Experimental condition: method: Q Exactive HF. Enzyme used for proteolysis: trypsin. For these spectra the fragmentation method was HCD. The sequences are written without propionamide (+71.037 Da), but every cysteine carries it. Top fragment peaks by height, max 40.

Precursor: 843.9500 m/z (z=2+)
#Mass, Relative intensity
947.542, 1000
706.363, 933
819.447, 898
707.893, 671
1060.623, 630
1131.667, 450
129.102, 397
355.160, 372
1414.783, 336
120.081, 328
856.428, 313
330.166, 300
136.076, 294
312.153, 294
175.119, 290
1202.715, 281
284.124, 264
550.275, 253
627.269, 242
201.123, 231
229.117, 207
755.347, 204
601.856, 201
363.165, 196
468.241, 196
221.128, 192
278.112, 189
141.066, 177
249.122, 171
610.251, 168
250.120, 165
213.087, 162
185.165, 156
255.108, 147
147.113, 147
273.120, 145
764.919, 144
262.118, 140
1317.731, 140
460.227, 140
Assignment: GTNADAPIKLGVNGFGR
Certainty: 95%
Molecular formula: C73H119N23O23
Monoisotopic mass: 1685.8849 Da
Precursor error: +0.3 ppm
Matched intensity: 59%
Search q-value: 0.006
Measured neutral mass: 1685.885 Da
Peak labels: 120.081: imm(F), 141.066: b2-H2O, 175.119: y1, 255.108: b3-H2O, 262.118: internal GFG, 273.120: b3, 284.124: internal DAP, 355.160: internal ADAP, 550.275: y5, 610.251: b7-NH3, 627.269: b7, 706.363: y7, 707.893: y14²⁺, 764.919: y15²⁺, 819.447: y8, 947.542: y9, 1060.623: y10, 1414.783: y14